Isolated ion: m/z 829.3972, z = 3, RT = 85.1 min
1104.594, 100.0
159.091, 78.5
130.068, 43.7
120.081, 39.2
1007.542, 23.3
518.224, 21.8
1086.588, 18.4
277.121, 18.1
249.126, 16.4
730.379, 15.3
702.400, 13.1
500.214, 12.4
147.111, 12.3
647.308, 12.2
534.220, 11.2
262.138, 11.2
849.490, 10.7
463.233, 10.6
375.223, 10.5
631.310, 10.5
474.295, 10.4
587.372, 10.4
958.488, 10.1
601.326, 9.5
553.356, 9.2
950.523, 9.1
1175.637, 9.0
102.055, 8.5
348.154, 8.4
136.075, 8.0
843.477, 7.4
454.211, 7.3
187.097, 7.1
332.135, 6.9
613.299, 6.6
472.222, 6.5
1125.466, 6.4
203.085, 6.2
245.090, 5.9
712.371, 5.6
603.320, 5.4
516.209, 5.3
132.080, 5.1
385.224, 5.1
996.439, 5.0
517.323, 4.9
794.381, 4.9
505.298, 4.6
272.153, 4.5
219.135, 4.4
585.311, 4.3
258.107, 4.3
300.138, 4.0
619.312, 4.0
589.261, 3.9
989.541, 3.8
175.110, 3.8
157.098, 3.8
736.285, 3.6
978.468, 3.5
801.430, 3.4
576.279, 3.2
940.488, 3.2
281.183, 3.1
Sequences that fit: {"FEAADIFSDEWAPGTFDIVLDK": 0.99}
PTMs: none; Chemical formula: C116H164N24O37; Precursor mass error: +0.3 ppm; Neutral mass: 2485.170 Da; Stretches of unproven order: F1-E2, A4-D5, S8-D9, T15-F16
Labelled peaks: 147.111 y1, 262.138 y2, 375.223 y3, 474.295 y4, 587.372 y5, 702.400 y6, 950.523 y8, 1007.542 y9, 1104.594 y10, 1175.637 y11, 277.121 b2, 348.154 b3, 534.220 b5, 647.308 b6, 794.381 b7, 996.439 b9, 1125.466 b10, 989.541 y9-H2O, 1086.588 y10-H2O, 516.209 b5-H2O, 249.126 a2, 619.312 a6, 258.107 AAD internal, 518.224 PGTFD internal, 631.310 PGTFDI internal, 102.055 immonium E, 120.081 immonium F, 159.091 immonium W

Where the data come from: The protein sample was treated with trypsin for digestion.